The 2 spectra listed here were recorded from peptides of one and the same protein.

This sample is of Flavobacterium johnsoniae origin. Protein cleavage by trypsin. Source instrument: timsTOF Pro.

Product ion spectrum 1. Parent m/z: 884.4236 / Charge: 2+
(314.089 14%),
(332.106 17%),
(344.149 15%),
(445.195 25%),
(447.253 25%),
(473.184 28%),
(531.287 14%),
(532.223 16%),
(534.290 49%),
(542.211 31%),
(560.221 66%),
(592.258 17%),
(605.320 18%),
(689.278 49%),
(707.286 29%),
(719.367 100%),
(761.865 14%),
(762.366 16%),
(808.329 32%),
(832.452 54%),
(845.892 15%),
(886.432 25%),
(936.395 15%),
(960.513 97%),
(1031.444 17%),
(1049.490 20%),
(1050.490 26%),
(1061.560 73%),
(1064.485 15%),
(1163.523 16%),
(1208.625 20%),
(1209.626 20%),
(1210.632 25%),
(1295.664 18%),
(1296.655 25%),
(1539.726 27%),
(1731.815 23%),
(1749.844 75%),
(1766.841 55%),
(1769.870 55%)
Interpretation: DLDESFTQLNASGGSVK
Confidence: confident
Marked peaks: 332.106 [int DES], 344.149 [b3], 445.195 [a4], 447.253 [y5], 473.184 [b4], 531.287 [y11 2+], 532.223 [a5], 534.290 [y6], 542.211 [b5-H2O], 560.221 [b5], 605.320 [y7], 689.278 [b6-H2O], 707.286 [b6], 719.367 [y8], 761.865 [y15-NH3 2+], 762.366 [y15-NH3 2+ 13C], 808.329 [b7], 832.452 [y9], 936.395 [b8], 960.513 [y10], 1049.490 [b9], 1061.560 [y11], 1163.523 [b10], 1208.625 [y12], 1209.626 [y12 13C], 1210.632 [y12 13C2], 1295.664 [y13], 1539.726 [y15]

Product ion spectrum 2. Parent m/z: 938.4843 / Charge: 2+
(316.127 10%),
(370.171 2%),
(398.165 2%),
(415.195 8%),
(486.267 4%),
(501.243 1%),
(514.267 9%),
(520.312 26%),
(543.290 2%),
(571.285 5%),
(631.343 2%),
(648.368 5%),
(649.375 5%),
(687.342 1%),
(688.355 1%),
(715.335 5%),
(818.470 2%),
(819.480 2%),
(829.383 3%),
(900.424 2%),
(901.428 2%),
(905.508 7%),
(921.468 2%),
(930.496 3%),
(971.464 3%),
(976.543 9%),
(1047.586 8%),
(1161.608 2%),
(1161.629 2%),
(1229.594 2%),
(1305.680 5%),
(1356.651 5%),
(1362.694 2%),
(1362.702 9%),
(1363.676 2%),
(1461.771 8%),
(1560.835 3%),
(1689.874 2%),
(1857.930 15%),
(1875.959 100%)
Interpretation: WEVVGGSNAASGIQPYLK
Confidence: confident
Marked peaks: 316.127 [b2], 415.195 [b3], 486.267 [a4], 514.267 [b4], 520.312 [y4], 543.290 [a5], 571.285 [b5], 631.343 [y5-NH3], 648.368 [y5], 687.342 [a7], 715.335 [b7], 818.470 [y7], 819.480 [y7 13C], 829.383 [b8], 900.424 [b9], 901.428 [b9 13C], 905.508 [y8], 971.464 [b10], 976.543 [y9], 1047.586 [y10], 1161.629 [y11], 1305.680 [y13], 1356.651 [b14], 1362.702 [y14], 1461.771 [y15], 1560.835 [y16], 1689.874 [y17], 1875.959 [parent]

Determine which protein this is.
Starch-binding associating with outer membrane (SAMN05444388_10230, A0A1M5IBU1).

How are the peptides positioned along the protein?
DLDESFTQLNASGGSVK (174-190), WEVVGGSNAASGIQPYLK (330-347).

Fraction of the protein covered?
They cover 7% of the protein, 35 of its 505 residues.